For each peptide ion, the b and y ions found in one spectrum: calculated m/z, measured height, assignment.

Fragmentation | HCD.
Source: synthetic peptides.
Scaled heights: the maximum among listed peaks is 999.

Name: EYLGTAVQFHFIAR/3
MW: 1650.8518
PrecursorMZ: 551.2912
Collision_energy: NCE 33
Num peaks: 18
175.119 719 y1
246.156 300 y2
293.113 430 b2
322.187 170 y5^2
359.240 380 y3
395.722 120 y6^2
459.751 140 y7^2
506.309 559 y4
509.285 470 y8^2
544.804 410 y9^2
595.327 330 y10^2
623.838 749 y11^2
643.367 999 y5
680.380 270 y12^2
790.436 789 y6
918.494 949 y7
1017.563 270 y8
1088.600 80 y9

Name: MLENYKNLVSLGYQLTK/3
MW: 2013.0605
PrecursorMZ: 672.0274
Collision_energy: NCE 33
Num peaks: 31
147.113 140 y1
245.132 320 b2
248.160 180 y2
361.245 200 y3
374.174 80 b3
411.740 30 y7^2
447.213 30 b7^2
488.217 60 b4
489.303 150 y4
503.755 40 b8^2
618.353 30 y11^2
651.281 130 b5
652.366 140 y5
682.401 40 y12^2
709.388 829 y6
763.390 70 b13^2
763.932 10 y13^2
779.376 100 b6
820.954 20 y14^2
822.472 210 y7
885.475 50 y15^2
893.419 310 b7
909.504 999 y8
942.017 30 y16^2
1006.503 240 b8
1008.572 170 y9
1105.571 30 b9
1121.656 60 y10
1192.603 10 b10
1235.699 90 y11
1363.794 20 y12

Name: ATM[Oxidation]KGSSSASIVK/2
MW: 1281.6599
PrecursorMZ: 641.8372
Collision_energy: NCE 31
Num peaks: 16
147.113 390 y1
173.092 80 b2
246.181 370 y2
320.127 90 b3
448.222 70 b4
462.708 110 b10^2
482.277 120 y10^2
555.795 549 y11^2
606.319 210 y12^2
691.398 80 y7
778.430 160 y8
835.452 999 y9
924.409 120 b10
963.547 350 y10
1037.493 160 b11
1136.562 90 b12

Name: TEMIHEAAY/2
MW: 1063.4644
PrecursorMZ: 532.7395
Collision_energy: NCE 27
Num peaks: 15
182.081 999 y1
231.098 320 b2
253.118 140 y2
362.138 40 b3
371.165 60 b6^2
406.684 90 b7^2
442.203 20 b8^2
590.257 100 y5
612.281 60 b5
703.341 110 y6
741.324 90 b6
812.361 230 b7
834.381 260 y7
883.398 320 b8
963.424 40 y8

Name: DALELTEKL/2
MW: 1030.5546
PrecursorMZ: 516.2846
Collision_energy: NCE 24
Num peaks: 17
132.102 220 y1
187.071 759 b2
260.197 210 y2
300.155 599 b3
389.239 150 y3
423.253 679 y7^2
429.198 470 b4
450.737 160 b8^2
458.771 40 y8^2
490.287 529 y4
542.282 180 b5
603.371 769 y5
643.330 80 b6
732.414 999 y6
772.372 80 b7
845.498 549 y7
900.467 70 b8

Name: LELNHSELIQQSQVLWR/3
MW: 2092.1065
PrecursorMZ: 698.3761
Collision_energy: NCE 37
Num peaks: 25
175.119 679 y1
243.134 300 b2
347.680 10 b6^2
356.218 40 b3
361.198 599 y2
412.201 70 b7^2
468.743 50 b8^2
470.261 50 b4
474.282 719 y3
525.285 30 b9^2
573.351 579 y4
579.325 210 y9^2
589.314 30 b10^2
607.320 240 b5
694.352 400 b6
701.409 400 y5
788.441 999 y6
823.394 829 b7
916.500 619 y7
936.479 769 b8
1044.558 350 y8
1049.563 220 b9
1157.643 40 y9
1177.621 40 b10
1486.801 10 y12

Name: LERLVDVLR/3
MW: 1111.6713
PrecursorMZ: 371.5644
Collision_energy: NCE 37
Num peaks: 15
175.119 999 y1
200.121 70 b3^2
243.134 60 b2
288.203 430 y2
387.271 769 y3
399.235 689 b3
435.780 190 y7^2
500.301 320 y8^2
502.298 669 y4
512.319 120 b4
601.367 200 y5
611.388 30 b5
714.451 180 y6
726.414 110 b6
825.483 30 b7

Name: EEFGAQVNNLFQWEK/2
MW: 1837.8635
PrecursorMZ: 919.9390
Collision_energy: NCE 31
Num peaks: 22
147.113 320 y1
259.092 889 b2
276.155 250 y2
406.161 120 b3
462.235 969 y3
463.182 70 b4
534.219 160 b5
590.293 629 y4
653.333 30 y10^2
662.278 120 b6
717.362 40 y12^2
737.362 799 y5
761.346 30 b7
850.446 330 y6
964.489 400 y7
1078.532 999 y8
1102.516 50 b10
1177.600 769 y9
1305.659 330 y10
1376.696 130 y11
1433.717 190 y12
1580.786 40 y13

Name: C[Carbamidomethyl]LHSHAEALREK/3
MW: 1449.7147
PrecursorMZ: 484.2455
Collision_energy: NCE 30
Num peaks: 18
147.113 226 y1
274.122 67 b2
308.692 53 y5^2
318.140 253 b5^2
353.658 213 b6^2
408.732 80 y7^2
411.181 200 b3
418.179 107 b7^2
477.262 386 y8^2
520.778 306 y9^2
545.341 67 y4
589.307 999 y10^2
616.378 373 y5
635.272 80 b5
645.849 107 y11^2
652.812 67 b11^2
745.420 440 y6
816.457 253 y7

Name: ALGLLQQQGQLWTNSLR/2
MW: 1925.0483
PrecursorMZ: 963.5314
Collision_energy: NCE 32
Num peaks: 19
175.119 240 y1
185.128 220 b2
242.150 999 b3
288.203 50 y2
355.234 619 b4
375.235 340 y3
468.318 120 b5
489.278 130 y4
590.326 420 y5
596.377 50 b6
724.435 40 b7
776.405 509 y6
889.489 390 y7
1017.548 160 y8
1074.569 909 y9
1202.628 689 y10
1330.686 859 y11
1458.745 599 y12
1571.829 280 y13